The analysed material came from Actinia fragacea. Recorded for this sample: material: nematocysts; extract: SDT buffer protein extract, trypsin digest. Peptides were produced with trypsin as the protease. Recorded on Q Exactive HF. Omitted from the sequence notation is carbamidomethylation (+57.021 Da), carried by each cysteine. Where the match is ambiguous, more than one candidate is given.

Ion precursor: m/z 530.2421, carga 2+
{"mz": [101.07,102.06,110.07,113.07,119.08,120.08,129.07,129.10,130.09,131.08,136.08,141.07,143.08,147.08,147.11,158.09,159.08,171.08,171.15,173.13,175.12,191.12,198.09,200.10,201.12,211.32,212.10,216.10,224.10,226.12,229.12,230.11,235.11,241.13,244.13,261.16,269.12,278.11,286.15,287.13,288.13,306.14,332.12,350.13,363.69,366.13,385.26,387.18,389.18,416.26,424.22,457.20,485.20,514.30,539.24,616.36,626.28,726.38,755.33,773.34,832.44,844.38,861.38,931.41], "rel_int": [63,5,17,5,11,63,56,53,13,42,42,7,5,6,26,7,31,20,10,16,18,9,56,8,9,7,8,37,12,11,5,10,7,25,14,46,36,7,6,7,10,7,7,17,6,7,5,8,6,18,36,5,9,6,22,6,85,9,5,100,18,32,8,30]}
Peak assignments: 147.11: y1 | 261.16: y2 | 424.22: y3 | 539.24: y4 | 626.28: y5 | 773.34: y6 | 387.18: y6++ | 844.38: y7 | 931.41: y8 | 129.07: b2 | 216.10: b3 | 287.13: b4 | 129.10: y1-H2O | 130.09: y1-NH3 | 244.13: y2-NH3 | 755.33: y6-H2O | 457.20: y8-H2O++ | 198.09: b3-H2O | 269.12: b4-H2O | 101.07: a2 | 131.08: internal AS-CO | 141.07: internal AS-H2O | 159.08: internal AS | 212.10: internal ASA-H2O | 230.11: internal ASA | 235.11: internal FS | 278.11: internal YN | 288.13: internal SAF-H2O | 306.14: internal SAF | 332.12: internal FSD-H2O | 350.13: internal FSD | 366.13: internal SDY | 120.08: imm(F) | 136.08: imm(Y)
Candidate: GASAFSDYNK
Reliability: near certain
Close rivals: nothing close
Mods: none
Formula: C46H66N12O17
Calculated mass: 1058.4669 Da
Bond coverage: 8 of 9
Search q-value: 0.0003